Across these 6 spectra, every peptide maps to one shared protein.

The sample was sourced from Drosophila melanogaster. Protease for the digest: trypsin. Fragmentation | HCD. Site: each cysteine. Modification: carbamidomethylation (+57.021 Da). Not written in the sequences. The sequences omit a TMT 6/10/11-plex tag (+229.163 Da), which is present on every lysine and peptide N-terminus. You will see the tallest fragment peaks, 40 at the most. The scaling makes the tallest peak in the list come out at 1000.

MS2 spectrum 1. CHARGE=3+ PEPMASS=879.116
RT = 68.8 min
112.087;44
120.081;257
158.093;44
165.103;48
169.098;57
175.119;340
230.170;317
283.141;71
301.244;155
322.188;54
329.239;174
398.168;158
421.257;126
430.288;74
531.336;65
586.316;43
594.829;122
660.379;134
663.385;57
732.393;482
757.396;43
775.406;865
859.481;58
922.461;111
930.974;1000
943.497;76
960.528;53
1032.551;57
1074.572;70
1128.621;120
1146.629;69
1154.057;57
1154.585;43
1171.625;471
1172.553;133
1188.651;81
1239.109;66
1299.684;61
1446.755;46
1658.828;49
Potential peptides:
1. VTTEDPANDFQPNTGRLEVFR 99%
Peak assignments:
| m/z | ion |
|---|---|
| 112.09 | immonium R-NH3 |
| 120.08 | immonium F |
| 158.09 | y1-NH3 |
| 169.10 | internal PA |
| 175.12 | y1 |
| 230.17 | cleaved tag |
| 283.14 | internal PAN |
| 301.24 | a1 |
| 322.19 | y2 |
| 329.24 | b1 |
| 398.17 | internal DPAN |
| 421.26 | y3 |
| 430.29 | b2 |
| 531.34 | b3 |
| 586.32 | y10-NH3++ |
| 594.83 | y10++ |
| 660.38 | b4 |
| 663.39 | y5 |
| 732.39 | y12++ |
| 757.40 | b5-H2O |
| 775.41 | b5 |
| 859.48 | y7-NH3 |
| 922.46 | y16-NH3++ |
| 930.97 | y16++ |
| 943.50 | b7 |
| 960.53 | y8-NH3 |
| 1074.57 | y9-NH3 |
| 1154.06 | y20++ |
| 1171.63 | y10-NH3 |
| 1188.65 | y10 |
| 1299.68 | y11-NH3 |
| 1446.76 | y12-NH3 |

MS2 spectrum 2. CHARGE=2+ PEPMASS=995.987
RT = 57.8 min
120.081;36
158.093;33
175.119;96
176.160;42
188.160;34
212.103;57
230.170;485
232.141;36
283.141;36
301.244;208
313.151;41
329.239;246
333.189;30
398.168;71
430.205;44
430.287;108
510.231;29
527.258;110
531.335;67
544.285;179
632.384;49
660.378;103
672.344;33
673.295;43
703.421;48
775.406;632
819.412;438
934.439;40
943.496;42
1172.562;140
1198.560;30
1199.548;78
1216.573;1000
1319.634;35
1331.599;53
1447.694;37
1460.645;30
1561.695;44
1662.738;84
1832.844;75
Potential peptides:
1. VTTEDPANDFQPNTGR 99%
Peak assignments:
| m/z | ion |
|---|---|
| 120.08 | immonium F |
| 158.09 | y1-NH3 |
| 175.12 | y1 |
| 212.10 | internal PN |
| 230.17 | cleaved tag |
| 232.14 | y2 |
| 283.14 | internal PAN |
| 301.24 | a1 |
| 313.15 | internal PNT |
| 329.24 | b1 |
| 333.19 | y3 |
| 398.17 | internal DPAN |
| 430.21 | y4-NH3 |
| 430.29 | b2 |
| 527.26 | y5-NH3 |
| 531.34 | b3 |
| 544.29 | y5 |
| 632.38 | a4 |
| 660.38 | b4 |
| 672.34 | y6 |
| 673.30 | internal PANDFQ |
| 775.41 | b5 |
| 819.41 | y7 |
| 934.44 | y8 |
| 943.50 | b7 |
| 1172.56 | b9 |
| 1198.56 | y11-H2O |
| 1199.55 | y11-NH3 |
| 1216.57 | y11 |
| 1319.63 | b10 |
| 1331.60 | y12 |
| 1447.69 | b11 |
| 1460.65 | y13 |
| 1561.70 | y14 |
| 1662.74 | y15 |

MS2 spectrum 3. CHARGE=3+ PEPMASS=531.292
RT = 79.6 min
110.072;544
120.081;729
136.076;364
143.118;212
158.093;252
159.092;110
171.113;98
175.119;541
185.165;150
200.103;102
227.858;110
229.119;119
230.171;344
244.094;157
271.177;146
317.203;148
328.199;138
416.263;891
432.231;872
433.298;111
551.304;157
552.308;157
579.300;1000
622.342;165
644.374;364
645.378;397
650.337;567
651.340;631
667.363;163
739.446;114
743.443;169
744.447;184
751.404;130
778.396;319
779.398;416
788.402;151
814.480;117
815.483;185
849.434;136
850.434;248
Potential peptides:
1. SDFAQAVIDAGLR 99%
Peak assignments:
| m/z | ion |
|---|---|
| 120.08 | immonium F |
| 143.12 | internal AV-CO |
| 158.09 | y1-NH3 |
| 171.11 | internal AV |
| 175.12 | y1 |
| 200.10 | internal AQ |
| 229.12 | internal ID |
| 230.17 | cleaved tag |
| 244.09 | internal DAG |
| 271.18 | y2-NH3 |
| 317.20 | b1 |
| 328.20 | y3-NH3 |
| 416.26 | y4 |
| 432.23 | b2 |
| 551.30 | a3 |
| 579.30 | b3 |
| 622.34 | a4 |
| 644.37 | y6 |
| 650.34 | b4 |
| 743.44 | y7 |
| 778.40 | b5 |
| 814.48 | y8 |
| 849.43 | b6 |

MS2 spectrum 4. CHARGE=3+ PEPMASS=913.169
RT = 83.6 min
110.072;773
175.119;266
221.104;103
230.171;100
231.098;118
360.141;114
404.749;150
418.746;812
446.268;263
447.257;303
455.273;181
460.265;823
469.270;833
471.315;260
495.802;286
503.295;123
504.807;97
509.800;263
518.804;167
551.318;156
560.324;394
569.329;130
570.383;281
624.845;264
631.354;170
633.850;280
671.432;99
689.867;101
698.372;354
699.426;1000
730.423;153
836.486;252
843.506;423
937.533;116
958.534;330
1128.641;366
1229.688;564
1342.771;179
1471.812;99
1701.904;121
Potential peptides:
1. LQVEHTVTEEITGIDLVQSQIR 99%
Peak assignments:
| m/z | ion |
|---|---|
| 110.07 | immonium H |
| 175.12 | y1 |
| 230.17 | cleaved tag |
| 231.10 | internal TE |
| 360.14 | internal TEE |
| 418.75 | b5++ |
| 460.27 | b6-H2O++ |
| 469.27 | b6++ |
| 471.32 | b2 |
| 503.30 | y4 |
| 509.80 | b7-H2O++ |
| 518.80 | b7++ |
| 560.32 | b8-H2O++ |
| 569.33 | b8++ |
| 570.38 | b3 |
| 624.85 | b9-H2O++ |
| 631.35 | y5 |
| 633.85 | b9++ |
| 671.43 | a4 |
| 698.37 | b10++ |
| 699.43 | b4 |
| 730.42 | y6 |
| 836.49 | b5 |
| 843.51 | y7 |
| 937.53 | b6 |
| 958.53 | y8 |
| 1128.64 | y10 |
| 1229.69 | y11 |
| 1342.77 | y12 |
| 1471.81 | y13 |
| 1701.90 | y15 |

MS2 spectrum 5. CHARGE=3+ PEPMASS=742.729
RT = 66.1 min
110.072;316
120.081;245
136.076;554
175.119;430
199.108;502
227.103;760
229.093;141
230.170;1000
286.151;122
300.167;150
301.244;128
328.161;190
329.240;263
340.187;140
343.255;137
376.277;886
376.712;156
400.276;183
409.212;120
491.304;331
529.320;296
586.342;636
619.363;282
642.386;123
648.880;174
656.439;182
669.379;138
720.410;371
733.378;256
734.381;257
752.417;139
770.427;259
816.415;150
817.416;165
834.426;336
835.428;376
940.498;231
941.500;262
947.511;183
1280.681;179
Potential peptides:
1. VAEGM[Oxidation]TLPELGYTQDK 99%
Peak assignments:
| m/z | ion |
|---|---|
| 136.08 | immonium Y |
| 199.11 | internal PE-CO |
| 227.10 | internal PE |
| 230.17 | cleaved tag |
| 301.24 | a1 |
| 329.24 | b1 |
| 340.19 | internal LPE |
| 376.28 | y1 |
| 400.28 | b2 |
| 491.30 | y2 |
| 529.32 | b3 |
| 586.34 | b4 |
| 619.36 | y3 |
| 669.38 | b5-CH4SO |
| 720.41 | y4 |
| 733.38 | b5 |
| 770.43 | b6-CH4SO |
| 816.42 | b6-H2O |
| 834.43 | b6 |
| 940.50 | y6 |
| 941.50 | y6 13C |
| 947.51 | b7 |

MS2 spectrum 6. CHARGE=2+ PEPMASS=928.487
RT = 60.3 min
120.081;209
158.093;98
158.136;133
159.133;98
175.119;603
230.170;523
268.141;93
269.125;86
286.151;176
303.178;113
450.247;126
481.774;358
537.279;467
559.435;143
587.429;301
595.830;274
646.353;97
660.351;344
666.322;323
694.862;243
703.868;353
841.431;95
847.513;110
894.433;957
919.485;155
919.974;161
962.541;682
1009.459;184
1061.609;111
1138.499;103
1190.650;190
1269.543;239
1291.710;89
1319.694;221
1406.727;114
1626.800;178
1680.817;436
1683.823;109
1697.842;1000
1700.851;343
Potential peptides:
1. KMEDVEESFQR 99%
Peak assignments:
| m/z | ion |
|---|---|
| 120.08 | immonium F |
| 158.09 | y1-NH3 |
| 175.12 | y1 |
| 230.17 | cleaved tag |
| 286.15 | y2-NH3 |
| 303.18 | y2 |
| 450.25 | y3 |
| 537.28 | y4 |
| 559.44 | a1 |
| 587.43 | b1 |
| 595.83 | b6++ |
| 660.35 | b7++ |
| 666.32 | y5 |
| 694.86 | b8-H2O++ |
| 703.87 | b8++ |
| 841.43 | b10++ |
| 847.51 | b3 |
| 894.43 | y7 |
| 919.49 | precursor-H2O++ |
| 919.97 | precursor-NH3++ |
| 962.54 | b4 |
| 1009.46 | y8 |
| 1061.61 | b5 |
| 1138.50 | y9 |
| 1190.65 | b6 |
| 1269.54 | y10 |
| 1319.69 | b7 |
| 1406.73 | b8 |

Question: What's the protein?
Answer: Pyruvate carboxylase (Pcb, Q0E9E2).

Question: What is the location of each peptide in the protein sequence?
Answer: SDFAQAVIDAGLR (127-139), KMEDVEESFQR (211-221), LQVEHTVTEEITGIDLVQSQIR (331-352), VAEGMTLPELGYTQDK (353-368), VTTEDPANDFQPNTGR (380-395), VTTEDPANDFQPNTGRLEVFR (380-400).

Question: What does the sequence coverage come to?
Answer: Coverage: 83 of 1197 residues, 7%.